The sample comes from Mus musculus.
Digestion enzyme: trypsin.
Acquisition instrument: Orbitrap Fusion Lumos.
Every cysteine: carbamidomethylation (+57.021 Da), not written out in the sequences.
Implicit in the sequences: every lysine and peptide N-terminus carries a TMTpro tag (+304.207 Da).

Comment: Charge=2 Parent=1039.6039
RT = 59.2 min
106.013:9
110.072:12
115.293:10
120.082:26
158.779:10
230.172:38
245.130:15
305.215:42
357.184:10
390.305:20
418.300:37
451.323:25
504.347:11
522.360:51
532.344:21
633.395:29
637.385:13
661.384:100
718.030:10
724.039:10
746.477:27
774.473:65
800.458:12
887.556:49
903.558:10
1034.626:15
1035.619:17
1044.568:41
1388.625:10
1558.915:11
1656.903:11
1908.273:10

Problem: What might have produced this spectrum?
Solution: LNEILFPFYDAK
Match confidence: 0.99
Alternatives: none

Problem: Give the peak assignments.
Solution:
120.082 imm(F)
245.130 internal-FP
305.215 cleaved tag
390.305 a1
418.300 b1
451.323 y1
504.347 a2
522.360 y2
532.344 b2
633.395 a3
637.385 y3
661.384 b3
746.477 a4
774.473 b4
800.458 y4
887.556 b5
1034.626 b6
1044.568 y6

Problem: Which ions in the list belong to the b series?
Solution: b1, b2, b3, b4, b5 and b6.

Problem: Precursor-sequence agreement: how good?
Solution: The mass error is +9.0 ppm, as the calculated m/z is 1039.5945.